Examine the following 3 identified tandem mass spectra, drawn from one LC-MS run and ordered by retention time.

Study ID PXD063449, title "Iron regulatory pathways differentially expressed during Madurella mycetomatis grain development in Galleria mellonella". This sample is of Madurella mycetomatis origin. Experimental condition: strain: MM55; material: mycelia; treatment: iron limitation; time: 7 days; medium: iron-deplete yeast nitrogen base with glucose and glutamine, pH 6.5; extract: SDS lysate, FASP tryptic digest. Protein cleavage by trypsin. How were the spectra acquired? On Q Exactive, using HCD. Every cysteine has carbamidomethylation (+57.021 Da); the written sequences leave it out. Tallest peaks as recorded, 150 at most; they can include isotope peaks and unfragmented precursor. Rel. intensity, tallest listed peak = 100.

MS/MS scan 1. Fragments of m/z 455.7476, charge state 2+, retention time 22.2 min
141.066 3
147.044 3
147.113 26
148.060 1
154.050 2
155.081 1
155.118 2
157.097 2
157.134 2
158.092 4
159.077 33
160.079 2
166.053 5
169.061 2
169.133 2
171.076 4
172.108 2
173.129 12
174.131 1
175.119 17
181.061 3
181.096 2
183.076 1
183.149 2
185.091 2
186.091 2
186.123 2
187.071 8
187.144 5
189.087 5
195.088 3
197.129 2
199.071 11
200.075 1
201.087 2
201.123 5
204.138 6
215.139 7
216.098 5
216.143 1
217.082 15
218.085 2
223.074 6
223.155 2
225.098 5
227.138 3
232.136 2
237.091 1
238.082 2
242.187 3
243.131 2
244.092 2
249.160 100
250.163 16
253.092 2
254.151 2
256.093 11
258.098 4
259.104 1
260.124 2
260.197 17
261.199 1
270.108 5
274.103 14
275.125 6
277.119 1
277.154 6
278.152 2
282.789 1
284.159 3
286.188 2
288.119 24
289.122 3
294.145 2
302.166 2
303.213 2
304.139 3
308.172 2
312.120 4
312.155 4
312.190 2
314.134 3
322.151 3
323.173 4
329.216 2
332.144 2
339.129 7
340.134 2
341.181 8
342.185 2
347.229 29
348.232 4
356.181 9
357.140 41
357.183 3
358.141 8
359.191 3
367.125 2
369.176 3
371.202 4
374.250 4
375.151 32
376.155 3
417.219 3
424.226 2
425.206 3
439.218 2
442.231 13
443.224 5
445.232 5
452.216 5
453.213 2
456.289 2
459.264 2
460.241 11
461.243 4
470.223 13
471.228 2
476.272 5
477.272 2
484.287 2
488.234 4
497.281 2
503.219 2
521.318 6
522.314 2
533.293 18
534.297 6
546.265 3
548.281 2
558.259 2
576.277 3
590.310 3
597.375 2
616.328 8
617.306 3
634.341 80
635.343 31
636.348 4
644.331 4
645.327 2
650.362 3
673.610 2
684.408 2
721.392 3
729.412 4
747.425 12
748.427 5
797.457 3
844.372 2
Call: YITGESIK, 99%
Fragment annotation: y1 147.11 | y2-H2O 242.19 | a2 249.16 | a2+i 250.16 | GES-H2O internal 256.09 | y2 260.20 | y2+i 261.20 | TGE-H2O internal 270.11 | GES internal 274.10 | b2 277.15 | TGE internal 288.12 | TGE internal+i 289.12 | y3-H2O 329.22 | y3 347.23 | y3+i 348.23 | TGES internal 375.15 | TGES internal+i 376.16 | y4 476.27 | y4+i 477.27 | y5 533.29 | y5+i 534.30 | y6-H2O 616.33 | y6 634.34 | y6+i 635.34 | y6+2i 636.35 | y7-H2O 729.41 | y7 747.43 | y7+i 748.43

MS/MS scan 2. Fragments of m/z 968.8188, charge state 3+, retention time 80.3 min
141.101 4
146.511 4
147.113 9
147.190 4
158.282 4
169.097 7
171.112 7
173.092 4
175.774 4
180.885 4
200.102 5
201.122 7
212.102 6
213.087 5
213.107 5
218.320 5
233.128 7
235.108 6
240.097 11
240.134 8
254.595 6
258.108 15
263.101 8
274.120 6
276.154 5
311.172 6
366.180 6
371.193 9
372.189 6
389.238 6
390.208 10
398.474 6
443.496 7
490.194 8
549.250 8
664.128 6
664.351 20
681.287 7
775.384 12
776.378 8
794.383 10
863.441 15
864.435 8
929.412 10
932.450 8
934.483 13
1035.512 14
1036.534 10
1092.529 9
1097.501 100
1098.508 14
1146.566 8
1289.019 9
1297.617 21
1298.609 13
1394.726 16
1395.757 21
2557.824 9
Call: EKLCYVALDFEQEIQTAAQSSTLEK picked at isotope +3, 90%
Fragment annotation: y1 147.11 | b2-H2O 240.13 | y2 276.15 | QEI internal 371.19 | QTAA internal 372.19 | y3 389.24 | y6 664.35 | b6-H2O 775.38 | y8 863.44 | y9 934.48 | y10 1035.51 | b9 1092.53 | y11-NH3 1146.57

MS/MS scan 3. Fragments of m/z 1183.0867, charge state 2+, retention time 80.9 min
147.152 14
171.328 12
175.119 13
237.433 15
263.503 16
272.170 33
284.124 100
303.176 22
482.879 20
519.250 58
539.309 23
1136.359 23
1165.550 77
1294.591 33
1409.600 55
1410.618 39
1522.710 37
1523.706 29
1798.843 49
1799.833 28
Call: GLPADIYLIDEPSAYLDSEQR, 90%
Fragment annotation: y1 175.12 | PAD internal 284.12 | y2 303.18 | y4 519.25 | y10 1165.55 | y11 1294.59 | y12 1409.60 | y13 1522.71 | y13+i 1523.71 | y15 1798.84 | y15+i 1799.83